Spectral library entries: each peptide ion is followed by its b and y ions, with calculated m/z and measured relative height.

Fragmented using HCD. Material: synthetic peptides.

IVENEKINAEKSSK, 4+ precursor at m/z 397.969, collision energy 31
- (147.113,0.380) (y1)
- (213.160,0.510) (b2)
- (225.140,0.050) (y4++)
- (234.145,0.280) (y2)
- (321.177,0.680) (y3)
- (325.179,0.270) (y6++)
- (382.201,0.360) (y7++)
- (416.558,0.080) (y11+++)
- (438.743,0.310) (y8++)
- (449.272,0.550) (y4)
- (492.595,0.070) (y13+++)
- (502.790,0.200) (y9++)
- (567.312,0.150) (y10++)
- (578.314,0.590) (y5)
- (624.333,0.310) (y11++)
- (649.352,0.690) (y6)
- (688.854,0.260) (y12++)
- (763.394,1.000) (y7)
- (876.479,0.470) (y8)

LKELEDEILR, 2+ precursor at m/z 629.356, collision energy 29
- (175.119,0.140) (y1)
- (242.186,0.160) (b2)
- (288.203,0.030) (y2)
- (371.229,0.100) (b3)
- (401.287,0.080) (y3)
- (484.313,0.030) (b4)
- (530.330,0.170) (y4)
- (645.357,0.170) (y5)
- (728.383,0.100) (b6)
- (774.399,0.340) (y6)
- (887.483,0.430) (y7)
- (970.509,0.070) (b8)
- (1016.526,1.000) (y8)

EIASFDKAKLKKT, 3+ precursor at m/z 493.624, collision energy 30
- (120.066,0.130) (y1)
- (243.134,0.100) (b2)
- (245.173,0.010) (y4++)
- (248.160,0.120) (y2)
- (314.171,0.010) (b3)
- (376.255,0.050) (y3)
- (408.787,0.110) (y7++)
- (466.300,0.110) (y8++)
- (489.340,0.030) (y4)
- (539.835,0.290) (y9++)
- (583.351,0.590) (y10++)
- (616.356,0.030) (b11++)
- (617.434,0.030) (y5)
- (618.869,1.000) (y11++)
- (675.411,0.040) (y12++)
- (680.403,0.070) (b12++)
- (688.472,0.050) (y6)
- (816.567,0.030) (y7)
- (931.594,0.020) (y8)

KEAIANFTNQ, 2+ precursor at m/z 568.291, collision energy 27
- (147.076,1.000) (y1)
- (258.145,0.160) (b2)
- (261.119,0.980) (y2)
- (314.177,0.060) (b6++)
- (329.182,0.180) (b3)
- (362.167,0.300) (y3)
- (387.711,0.090) (b7++)
- (438.235,0.160) (b8++)
- (442.266,0.630) (b4)
- (495.256,0.110) (b9++)
- (509.235,0.190) (y4)
- (513.303,0.350) (b5)
- (623.278,0.070) (y5)
- (627.346,0.400) (b6)
- (694.315,0.140) (y6)
- (774.414,0.500) (b7)
- (807.400,0.020) (y7)
- (875.462,0.560) (b8)
- (878.437,0.020) (y8)
- (989.505,0.400) (b9)